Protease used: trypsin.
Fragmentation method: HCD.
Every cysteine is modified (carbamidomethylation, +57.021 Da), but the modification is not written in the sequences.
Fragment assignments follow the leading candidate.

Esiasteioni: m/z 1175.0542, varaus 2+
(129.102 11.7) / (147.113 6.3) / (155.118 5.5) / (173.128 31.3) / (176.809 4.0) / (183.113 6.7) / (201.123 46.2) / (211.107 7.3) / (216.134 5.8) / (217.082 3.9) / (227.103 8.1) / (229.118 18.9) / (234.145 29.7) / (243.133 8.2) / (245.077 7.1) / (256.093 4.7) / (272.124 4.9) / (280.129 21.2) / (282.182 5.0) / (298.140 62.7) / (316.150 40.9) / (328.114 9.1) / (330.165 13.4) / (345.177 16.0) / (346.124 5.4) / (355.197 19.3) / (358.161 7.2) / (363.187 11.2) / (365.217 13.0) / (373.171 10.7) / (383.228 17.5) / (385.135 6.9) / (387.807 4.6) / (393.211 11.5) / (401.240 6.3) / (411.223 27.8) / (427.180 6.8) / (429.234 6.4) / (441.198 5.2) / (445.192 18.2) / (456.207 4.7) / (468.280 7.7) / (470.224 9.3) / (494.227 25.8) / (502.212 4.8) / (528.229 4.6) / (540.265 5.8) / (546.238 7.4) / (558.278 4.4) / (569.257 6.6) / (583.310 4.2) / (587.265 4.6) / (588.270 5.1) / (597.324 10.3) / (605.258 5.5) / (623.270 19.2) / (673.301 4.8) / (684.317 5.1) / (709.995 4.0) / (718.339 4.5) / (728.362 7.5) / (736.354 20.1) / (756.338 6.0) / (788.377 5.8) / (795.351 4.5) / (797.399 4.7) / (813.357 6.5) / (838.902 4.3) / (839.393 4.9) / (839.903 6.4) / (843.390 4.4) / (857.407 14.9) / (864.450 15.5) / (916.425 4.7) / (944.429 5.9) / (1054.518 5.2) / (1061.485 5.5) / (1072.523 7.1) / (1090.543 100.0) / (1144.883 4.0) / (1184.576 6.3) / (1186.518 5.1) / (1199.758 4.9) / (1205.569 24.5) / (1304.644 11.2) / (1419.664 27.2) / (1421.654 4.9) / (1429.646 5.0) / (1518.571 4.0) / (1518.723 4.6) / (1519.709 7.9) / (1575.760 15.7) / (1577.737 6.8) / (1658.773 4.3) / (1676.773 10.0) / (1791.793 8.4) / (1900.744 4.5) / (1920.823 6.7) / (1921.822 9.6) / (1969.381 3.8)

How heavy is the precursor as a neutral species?
With 1.00728 as the proton mass, (m/z − 1.00728) × 2 = 2348.094 Da.

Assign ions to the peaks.
147.11 is y1, 234.15 is y2, 363.19 is y3, 494.23 is y4, 623.27 is y5, 736.35 is y6, 864.45 is y7, 1090.54 is y9, 1205.57 is y10, 1304.64 is y11, 1419.66 is y12, 1518.72 is y13, 1575.76 is y14, 788.38 is y14(2+), 838.90 is y15(2+), 229.12 is b2, 316.15 is b3, 429.23 is b4, 558.28 is b5, 673.30 is b6, 129.10 is y1-H2O, 216.13 is y2-H2O, 345.18 is y3-H2O, 605.26 is y5-H2O, 718.34 is y6-H2O, 1072.52 is y9-H2O, 211.11 is b2-H2O, 298.14 is b3-H2O, 411.22 is b4-H2O, 540.27 is b5-H2O, 756.34 is b7-H2O, 813.36 is b8-H2O, 201.12 is a2, 401.24 is a4, 217.08 is int. DT, 227.10 is int. PE, 243.13 is int. IE, 245.08 is int. ED, 272.12 is int. GVD, 328.11 is int. EDT-H2O, 330.17 is int. SIE, 346.12 is int. EDT, 355.20 is int. PEK, 358.16 is int. IED, 373.17 is int. DTGV, 427.18 is int. DVDP, 441.20 is int. VDPE, 445.19 is int. SIED, 468.28 is int. PEKL, 470.22 is int. DPEK, 597.32 is int. PEKLE, 728.36 is int. PEKLEM

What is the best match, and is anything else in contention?
EVSIEDTGVDVDPEKLEMESK (near certain)

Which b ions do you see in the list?
b2, b3, b4, b5 and b6.

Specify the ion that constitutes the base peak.
The signal at m/z 1090.543 corresponds to y9, namely the last 9 residues (PEKLEMESK), charge 1+.